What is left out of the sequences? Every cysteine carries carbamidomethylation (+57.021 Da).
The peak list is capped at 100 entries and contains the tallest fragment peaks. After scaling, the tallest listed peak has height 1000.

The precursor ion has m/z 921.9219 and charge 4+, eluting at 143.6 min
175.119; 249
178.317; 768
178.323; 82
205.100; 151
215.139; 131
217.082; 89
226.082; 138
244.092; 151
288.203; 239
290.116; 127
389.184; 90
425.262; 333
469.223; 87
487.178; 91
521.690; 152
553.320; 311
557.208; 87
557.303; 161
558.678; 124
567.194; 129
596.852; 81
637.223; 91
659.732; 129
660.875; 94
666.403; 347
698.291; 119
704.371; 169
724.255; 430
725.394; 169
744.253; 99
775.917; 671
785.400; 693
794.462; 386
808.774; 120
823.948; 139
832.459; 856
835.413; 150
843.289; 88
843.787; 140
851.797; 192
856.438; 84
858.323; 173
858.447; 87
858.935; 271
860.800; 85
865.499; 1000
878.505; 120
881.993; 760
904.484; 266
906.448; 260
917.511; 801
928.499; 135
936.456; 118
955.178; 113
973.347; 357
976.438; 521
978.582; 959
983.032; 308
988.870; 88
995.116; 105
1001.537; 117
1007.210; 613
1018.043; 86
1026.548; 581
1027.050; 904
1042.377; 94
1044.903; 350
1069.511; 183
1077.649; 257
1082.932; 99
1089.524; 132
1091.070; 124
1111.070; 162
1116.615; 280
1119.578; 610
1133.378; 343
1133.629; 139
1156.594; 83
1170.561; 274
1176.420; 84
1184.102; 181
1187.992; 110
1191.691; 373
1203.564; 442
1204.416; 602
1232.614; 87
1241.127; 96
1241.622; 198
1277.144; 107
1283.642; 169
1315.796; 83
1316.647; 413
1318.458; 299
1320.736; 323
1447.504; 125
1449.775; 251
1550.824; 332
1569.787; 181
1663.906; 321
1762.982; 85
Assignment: TMVHDNCDCANEGESMAVLTEENVIAQLQHLR
Confidence: 99%
Mods: only the fixed ones
Mass error: +4.0 ppm
Matched intensity: 66%
Bond coverage: 27 of 31
Precursor neutral mass: 3683.658 Da
Order not fixed by the main ion series: T1-H4, D5-N6
Assignments:
  865.499 y7
  978.582 y8
  1027.050 y18++ M+1
  832.459 y14++
  917.511 y16++
  881.993 y15++
  775.917 y13++
  1119.578 y20++
  1204.416 b10
  1026.548 y18++
  724.255 b12++
  794.462 y6
  1191.691 y10
  973.347 b8
  666.403 y5
  1133.378 b9
  425.262 y3
  1550.824 y13
  1320.736 y11
  1663.906 y14
  553.320 y4
  983.032 y17++
  1318.458 b11
  1077.649 y9
  1449.775 y12
  175.119 y1
  288.203 y2
  1241.622 y22++ M+1
  851.797 b15-H2O++
  1184.102 y21++
  858.323 b7
  725.394 y12++
  1111.070 y20-NH3++
  244.092 internal NE
  205.100 a2
  823.948 y14-NH3++
  226.082 internal NE-H2O
  215.139 internal LT
  659.732 b11++
  567.194 b9++
  290.116 internal SMA
  1447.504 b12
  558.678 b9-NH3++
  1091.070 y19++
  808.774 b14-NH3++
  698.291 b6
  744.253 b13-NH3++
  1241.127 y22++
  660.875 y11++
  487.178 b8++
  389.184 internal SMAV
  469.223 b4
  1232.614 y22-NH3++
  1018.043 y18-NH3++
  1762.982 y15
  860.800 b15++
  1176.420 a10
Another precursor seems to contribute: SEEDVLTYAMFPDIGR [z=2] - b2 217.082, y5 557.303, y6 704.371, y7 835.413, y8 906.448, y9 1069.511, y10 1170.561, y11 1283.642

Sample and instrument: Sample details: organism: Homo sapiens; method: Orbitrap Fusion Lumos, trypsin digest, EThcD. Digestion: trypsin. Fragmentation by HCD.